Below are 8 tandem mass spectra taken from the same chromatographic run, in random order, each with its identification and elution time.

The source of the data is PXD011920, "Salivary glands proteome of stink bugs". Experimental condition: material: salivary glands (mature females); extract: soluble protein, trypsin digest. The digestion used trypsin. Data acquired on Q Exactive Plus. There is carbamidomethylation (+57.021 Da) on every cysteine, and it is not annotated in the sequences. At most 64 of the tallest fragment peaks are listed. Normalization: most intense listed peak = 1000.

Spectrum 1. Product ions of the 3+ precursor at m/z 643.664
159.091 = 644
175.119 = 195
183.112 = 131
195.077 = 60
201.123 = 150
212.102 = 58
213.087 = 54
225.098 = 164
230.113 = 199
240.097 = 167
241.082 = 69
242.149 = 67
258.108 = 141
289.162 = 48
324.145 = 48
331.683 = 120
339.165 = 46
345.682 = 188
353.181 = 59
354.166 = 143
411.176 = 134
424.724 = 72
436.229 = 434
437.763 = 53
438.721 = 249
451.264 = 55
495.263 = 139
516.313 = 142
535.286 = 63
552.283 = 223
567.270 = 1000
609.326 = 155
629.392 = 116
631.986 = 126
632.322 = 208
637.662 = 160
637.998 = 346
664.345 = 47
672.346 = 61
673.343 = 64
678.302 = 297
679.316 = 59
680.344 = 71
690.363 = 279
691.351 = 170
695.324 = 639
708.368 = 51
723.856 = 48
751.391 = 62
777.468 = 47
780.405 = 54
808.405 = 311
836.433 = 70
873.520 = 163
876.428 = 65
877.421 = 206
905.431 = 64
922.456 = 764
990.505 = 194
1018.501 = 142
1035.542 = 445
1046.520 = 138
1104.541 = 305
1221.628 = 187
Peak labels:
| m/z | ion |
|---|---|
| 175.12 | y1 +R |
| 289.16 | y2 +N |
| 436.23 | y3 +F |
| 567.27 | y4 +M |
| 695.32 | y5 +Q |
| 808.41 | y6 +L |
| 922.46 | y7 +N |
| 1035.54 | y8 +L |
| 1221.63 | y9 +W |
| 836.43 | y13^2 |
| 258.11 | b2 +QE |
| 708.37 | b6 |
| 678.30 | y5-NH3 |
| 905.43 | y7-NH3 |
| 1018.50 | y8-NH3 |
| 240.10 | b2-H2O |
| 241.08 | b2-NH3 |
| 353.18 | b3-H2O |
| 354.17 | b3-NH3 |
| 690.36 | b6-H2O |
| 345.68 | b6-H2O^2 |
| 876.43 | b7-H2O |
| 877.42 | b7-NH3 |
| 438.72 | b7-H2O^2 |
| 990.51 | b8-NH3 |
| 495.26 | b8-H2O^2 |
| 1104.54 | b9-NH3 |
| 552.28 | b9-H2O^2 |
| 609.33 | b10-NH3^2 |
| 673.34 | b11-NH3^2 |
| 230.11 | a2 |
| 637.66 | p-H2O^3 |
| 183.11 | LS-H2O internal |
| 201.12 | LS internal |
| 225.10 | SH internal |
| 242.15 | LQ internal |
| 324.15 | HW internal |
| 411.18 | SHW internal |
| 451.26 | LLSH internal |
| 159.09 | Imm-W |
| 638.00 | p-H2O^3 13C |
Putative IDs:
1. QELLSHWLNLQMFNR (confidence 99%)
Eluted at 54.4 min

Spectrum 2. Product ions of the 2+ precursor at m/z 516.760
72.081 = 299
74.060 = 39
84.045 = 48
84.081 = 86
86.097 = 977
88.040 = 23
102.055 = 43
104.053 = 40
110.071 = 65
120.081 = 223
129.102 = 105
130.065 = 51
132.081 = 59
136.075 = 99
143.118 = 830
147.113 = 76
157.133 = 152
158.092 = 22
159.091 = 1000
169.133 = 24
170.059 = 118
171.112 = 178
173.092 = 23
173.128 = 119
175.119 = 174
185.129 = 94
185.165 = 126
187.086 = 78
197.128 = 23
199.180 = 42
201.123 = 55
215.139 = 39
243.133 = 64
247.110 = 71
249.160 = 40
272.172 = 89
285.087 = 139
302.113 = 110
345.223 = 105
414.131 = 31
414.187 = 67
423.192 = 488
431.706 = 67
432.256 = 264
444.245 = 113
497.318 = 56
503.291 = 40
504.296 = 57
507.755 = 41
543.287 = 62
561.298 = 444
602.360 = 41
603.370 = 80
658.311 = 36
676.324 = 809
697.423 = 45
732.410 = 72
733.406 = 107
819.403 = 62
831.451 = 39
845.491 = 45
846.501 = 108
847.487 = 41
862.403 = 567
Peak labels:
| m/z | ion |
|---|---|
| 175.12 | y1 +R |
| 345.22 | y3 +GL |
| 432.26 | y4 +S |
| 561.30 | y5 +E |
| 676.32 | y6 +D |
| 862.40 | y7 +W |
| 431.71 | y7^2 |
| 171.11 | b2 +GL |
| 158.09 | y1-NH3 |
| 543.29 | y5-H2O |
| 658.31 | y6-H2O |
| 423.19 | y7-NH3^2 |
| 143.12 | a2 |
| 507.76 | p-H2O^2 |
| 302.11 | WD internal |
| 84.05 | Imm-E-H2O |
| 86.10 | Imm-L/I |
| 88.04 | Imm-D |
| 102.06 | Imm-E |
| 159.09 | Imm-W |
Putative IDs:
1. GLWDESGLR (confidence 99%)
Eluted at 33.4 min

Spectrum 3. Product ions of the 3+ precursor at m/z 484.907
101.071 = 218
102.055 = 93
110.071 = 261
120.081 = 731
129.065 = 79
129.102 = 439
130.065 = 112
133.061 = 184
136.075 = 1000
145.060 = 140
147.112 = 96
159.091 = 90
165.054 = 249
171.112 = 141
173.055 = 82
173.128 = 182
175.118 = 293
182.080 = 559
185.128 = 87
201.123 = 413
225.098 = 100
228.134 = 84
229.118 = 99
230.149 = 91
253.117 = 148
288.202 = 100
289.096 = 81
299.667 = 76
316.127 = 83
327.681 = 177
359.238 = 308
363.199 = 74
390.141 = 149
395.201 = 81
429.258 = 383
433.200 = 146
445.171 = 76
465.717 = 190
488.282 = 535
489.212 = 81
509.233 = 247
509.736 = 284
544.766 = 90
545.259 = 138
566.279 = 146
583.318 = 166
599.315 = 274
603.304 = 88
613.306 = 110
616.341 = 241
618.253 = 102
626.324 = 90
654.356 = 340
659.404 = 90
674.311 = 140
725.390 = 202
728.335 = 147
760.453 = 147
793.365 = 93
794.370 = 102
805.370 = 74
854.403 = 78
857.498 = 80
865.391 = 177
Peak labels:
| m/z | ion |
|---|---|
| 175.12 | y1 +R |
| 288.20 | y2 +L |
| 359.24 | y3 +A |
| 488.28 | y4 +E |
| 616.34 | y5 +Q |
| 230.15 | b2 +TK |
| 674.31 | b5 +WEE |
| 599.32 | y5-NH3 |
| 299.67 | y5-H2O^2 |
| 445.17 | WEE internal |
| 101.07 | Imm-Q |
| 102.06 | Imm-E |
| 136.08 | Imm-Y |
| 159.09 | Imm-W |
Putative IDs:
1. TKWEEYQEALR (confidence 99%)
Eluted at 27.1 min

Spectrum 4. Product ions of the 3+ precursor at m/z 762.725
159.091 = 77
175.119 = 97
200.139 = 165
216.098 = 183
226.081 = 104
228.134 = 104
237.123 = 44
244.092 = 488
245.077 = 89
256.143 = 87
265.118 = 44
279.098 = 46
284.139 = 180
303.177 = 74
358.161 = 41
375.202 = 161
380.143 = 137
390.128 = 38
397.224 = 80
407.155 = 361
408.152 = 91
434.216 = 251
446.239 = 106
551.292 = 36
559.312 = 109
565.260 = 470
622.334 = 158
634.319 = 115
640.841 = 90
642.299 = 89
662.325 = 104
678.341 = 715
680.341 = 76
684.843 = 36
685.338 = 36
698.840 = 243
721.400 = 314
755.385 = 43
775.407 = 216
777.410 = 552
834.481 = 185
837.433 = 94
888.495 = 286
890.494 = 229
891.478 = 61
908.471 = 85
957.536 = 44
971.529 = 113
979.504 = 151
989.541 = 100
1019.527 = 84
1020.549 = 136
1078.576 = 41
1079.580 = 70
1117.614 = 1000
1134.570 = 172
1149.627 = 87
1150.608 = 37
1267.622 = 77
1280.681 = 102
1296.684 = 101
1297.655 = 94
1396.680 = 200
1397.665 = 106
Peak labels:
| m/z | ion |
|---|---|
| 175.12 | y1 +R |
| 303.18 | y2 +Q |
| 434.22 | y3 +M |
| 565.26 | y4 +M |
| 678.34 | y5 +L |
| 777.41 | y6 +V |
| 890.49 | y7 +L |
| 1019.53 | y8 +E |
| 1134.57 | y9 +D |
| 775.41 | b7 |
| 888.50 | b8 +I |
| 989.54 | b9 +T |
| 1267.62 | b11 +YD |
| 634.32 | b11^2 |
| 1396.68 | b12 +E |
| 698.84 | b12^2 |
| 755.39 | b13^2 +L |
| 971.53 | b9-H2O |
| 358.16 | DEL internal |
| 380.14 | TYD internal |
| 662.33 | PIHNEA internal |
Putative IDs:
1. IPIHNEAITYDELVLMMQR (confidence 99%)
Probable second peptide in the scan: NLFAVAAVTDVEFK, charge 2, m/z 762.41; its peaks: b2 228.13, b3 375.20, b4 446.24, y7 837.43, y8 908.47, y9 979.50, y10 1078.58, y12 1296.68
Eluted at 51.1 min

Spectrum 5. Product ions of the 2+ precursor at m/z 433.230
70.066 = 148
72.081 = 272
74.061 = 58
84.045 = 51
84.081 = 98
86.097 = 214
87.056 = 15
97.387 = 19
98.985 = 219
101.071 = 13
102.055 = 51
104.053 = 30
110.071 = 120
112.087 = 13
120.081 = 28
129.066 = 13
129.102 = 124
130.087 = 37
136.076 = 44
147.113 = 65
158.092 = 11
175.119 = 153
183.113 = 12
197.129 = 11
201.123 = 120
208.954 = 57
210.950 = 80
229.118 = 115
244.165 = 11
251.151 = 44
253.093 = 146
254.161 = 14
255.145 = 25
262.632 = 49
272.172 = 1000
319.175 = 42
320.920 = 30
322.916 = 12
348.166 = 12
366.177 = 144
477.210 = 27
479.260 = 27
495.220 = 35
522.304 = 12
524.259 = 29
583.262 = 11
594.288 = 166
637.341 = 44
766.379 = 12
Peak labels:
| m/z | ion |
|---|---|
| 175.12 | y1 +R |
| 272.17 | y2 +P |
| 524.26 | y4 +HD |
| 262.63 | y4^2 |
| 637.34 | y5 +L |
| 319.18 | y5^2 |
| 766.38 | y6 +E |
| 229.12 | b2 +VE |
| 479.26 | b4 +LH |
| 594.29 | b5 +D |
| 158.09 | y1-NH3 |
| 254.16 | y2-H2O |
| 255.15 | y2-NH3 |
| 201.12 | a2 |
| 251.15 | LH internal |
| 253.09 | HD internal |
| 366.18 | LHD internal |
| 495.22 | ELHD internal |
| 70.07 | Imm-P |
| 72.08 | Imm-V |
| 84.05 | Imm-E-H2O |
| 86.10 | Imm-L/I |
| 102.06 | Imm-E |
| 110.07 | Imm-H |
| 112.09 | Imm-R-NH3 |
Putative IDs:
1. VELHDPR (confidence 99%)
Eluted at 13.9 min

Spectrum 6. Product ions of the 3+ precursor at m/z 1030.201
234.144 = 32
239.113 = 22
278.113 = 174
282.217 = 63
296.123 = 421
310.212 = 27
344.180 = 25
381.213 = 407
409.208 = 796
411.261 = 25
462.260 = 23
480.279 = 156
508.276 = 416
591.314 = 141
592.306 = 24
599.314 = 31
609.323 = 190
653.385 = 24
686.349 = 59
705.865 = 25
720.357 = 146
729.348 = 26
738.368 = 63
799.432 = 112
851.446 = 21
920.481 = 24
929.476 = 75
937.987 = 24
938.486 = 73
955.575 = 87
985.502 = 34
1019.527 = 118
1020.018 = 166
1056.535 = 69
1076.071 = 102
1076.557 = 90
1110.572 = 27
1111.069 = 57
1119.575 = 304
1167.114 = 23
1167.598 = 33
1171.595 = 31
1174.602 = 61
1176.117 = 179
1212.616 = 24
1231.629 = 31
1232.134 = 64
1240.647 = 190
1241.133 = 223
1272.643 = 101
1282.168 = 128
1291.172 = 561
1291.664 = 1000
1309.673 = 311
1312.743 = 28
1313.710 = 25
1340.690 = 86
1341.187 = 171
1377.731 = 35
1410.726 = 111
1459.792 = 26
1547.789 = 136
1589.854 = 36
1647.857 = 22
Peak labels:
| m/z | ion |
|---|---|
| 234.14 | y2 +SK |
| 462.26 | y4 +ID |
| 599.31 | y5 +H |
| 686.35 | y6 +S |
| 799.43 | y7 +L |
| 985.50 | y9 +AD |
| 1056.54 | y10 +A |
| 1212.62 | y12 +GV |
| 1309.67 | y13 +P |
| 1410.73 | y14 +T |
| 705.87 | y14^2 |
| 1547.79 | y15 +H |
| 937.99 | y18^2 +DIV |
| 1019.53 | y19^2 +Y |
| 1076.07 | y20^2 +L |
| 1119.58 | y21^2 +S |
| 1176.12 | y22^2 +L |
| 1240.65 | y23^2 +E |
| 1291.17 | y24^2 +T |
| 1340.69 | y25^2 +V |
| 296.12 | b3 +(-17.03)-QSP |
| 409.21 | b4 +L |
| 508.28 | b5 +V |
| 609.32 | b6 +T |
| 738.37 | b7 +E |
| 851.45 | b8 +L |
| 938.49 | b9 +S |
| 1291.66 | y13-H2O |
| 929.48 | y18-NH3^2 |
| 1110.57 | y21-H2O^2 |
| 1111.07 | y21-NH3^2 |
| 1167.11 | y22-H2O^2 |
| 1167.60 | y22-NH3^2 |
| 1231.63 | y23-H2O^2 |
| 1232.13 | y23-NH3^2 |
| 1282.17 | y24-H2O^2 |
| 278.11 | b3-H2O |
| 591.31 | b6-H2O |
| 592.31 | b6-NH3 |
| 720.36 | b7-H2O |
| 920.48 | b9-H2O |
| 381.21 | a4 |
| 480.28 | a5 |
| 239.11 | HT internal |
| 310.21 | PLV internal |
| 344.18 | TEL internal |
| 411.26 | PLVT internal |
| 653.39 | PLVTEL internal |
| 1341.19 | y25^2 13C |
Putative IDs:
1. (-17.03)-QSPLVTELSLYDIVHTPGVAADLSHIDSK (confidence 99%)
Eluted at 61.7 min

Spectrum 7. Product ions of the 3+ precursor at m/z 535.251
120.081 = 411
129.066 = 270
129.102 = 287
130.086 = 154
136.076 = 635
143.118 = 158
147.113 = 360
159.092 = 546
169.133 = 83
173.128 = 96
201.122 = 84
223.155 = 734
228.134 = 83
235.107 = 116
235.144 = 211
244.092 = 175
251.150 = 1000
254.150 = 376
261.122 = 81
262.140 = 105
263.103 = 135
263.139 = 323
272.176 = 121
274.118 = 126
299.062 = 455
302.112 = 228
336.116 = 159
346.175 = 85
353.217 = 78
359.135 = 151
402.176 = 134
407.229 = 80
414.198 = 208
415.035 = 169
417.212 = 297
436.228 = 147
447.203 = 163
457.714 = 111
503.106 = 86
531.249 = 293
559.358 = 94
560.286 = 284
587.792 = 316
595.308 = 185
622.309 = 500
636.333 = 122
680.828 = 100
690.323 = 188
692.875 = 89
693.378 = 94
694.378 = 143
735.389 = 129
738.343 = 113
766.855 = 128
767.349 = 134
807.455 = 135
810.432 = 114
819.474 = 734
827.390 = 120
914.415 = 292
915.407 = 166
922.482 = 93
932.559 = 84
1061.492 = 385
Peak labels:
| m/z | ion |
|---|---|
| 147.11 | y1 +K |
| 262.14 | y2 +D |
| 827.39 | y7 |
| 414.20 | y7^2 |
| 1061.49 | y9 +FS |
| 531.25 | y9^2 |
| 587.79 | y10^2 +I |
| 680.83 | y11^2 +W |
| 738.34 | y12^2 +D |
| 766.86 | y13^2 +G |
| 129.07 | b2 +AG |
| 244.09 | b3 +D |
| 690.32 | b6 +WIF |
| 914.42 | b8 +SH |
| 457.71 | b8^2 |
| 129.10 | y1-H2O |
| 130.09 | y1-NH3 |
| 359.14 | GDW internal |
| 120.08 | Imm-F |
| 159.09 | Imm-W |
Putative IDs:
1. AGDWIFSHADELDK (confidence 99%)
Probable second peptide in the scan: HLPYWLIK, charge 2, m/z 535.31; its peaks: b2 251.15, y4 559.36, b6 810.43, y6 819.47, y7 932.56
Eluted at 38.3 min

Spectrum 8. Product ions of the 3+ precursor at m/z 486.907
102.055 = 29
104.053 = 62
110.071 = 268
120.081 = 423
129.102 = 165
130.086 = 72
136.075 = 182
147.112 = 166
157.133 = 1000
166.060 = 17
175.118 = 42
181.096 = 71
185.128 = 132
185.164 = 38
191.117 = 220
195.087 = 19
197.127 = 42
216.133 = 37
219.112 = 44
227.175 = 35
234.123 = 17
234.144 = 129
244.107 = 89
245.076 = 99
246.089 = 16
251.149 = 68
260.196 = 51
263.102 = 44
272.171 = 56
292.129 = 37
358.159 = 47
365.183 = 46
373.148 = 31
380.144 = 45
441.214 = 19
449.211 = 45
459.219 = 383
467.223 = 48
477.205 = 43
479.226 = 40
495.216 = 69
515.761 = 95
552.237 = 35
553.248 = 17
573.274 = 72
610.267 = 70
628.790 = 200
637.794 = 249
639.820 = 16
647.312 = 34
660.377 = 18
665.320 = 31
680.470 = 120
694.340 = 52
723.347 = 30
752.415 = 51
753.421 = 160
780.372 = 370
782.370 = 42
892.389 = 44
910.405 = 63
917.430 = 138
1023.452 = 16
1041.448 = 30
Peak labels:
| m/z | ion |
|---|---|
| 147.11 | y1 +K |
| 234.14 | y2 +S |
| 365.18 | y3 +M |
| 479.23 | y4 +N |
| 610.27 | y5 +M |
| 723.35 | y6 +L |
| 780.37 | y7 +G |
| 917.43 | y8 +H |
| 459.22 | y8^2 |
| 515.76 | y9^2 +I |
| 573.27 | y10^2 +D |
| 637.79 | y11^2 +E |
| 694.34 | y12^2 +I |
| 185.13 | b2 +AI |
| 129.10 | y1-H2O |
| 130.09 | y1-NH3 |
| 216.13 | y2-H2O |
| 628.79 | y11-H2O^2 |
| 157.13 | a2 |
| 195.09 | HG internal |
| 245.08 | ED internal |
| 246.09 | MN internal |
| 251.15 | IH internal |
| 358.16 | IED internal |
| 495.22 | EDIH internal |
| 102.06 | Imm-E |
| 104.05 | Imm-M |
| 110.07 | Imm-H |
Putative IDs:
1. AIEDIHGLMNMSK (confidence 99%)
Eluted at 33.3 min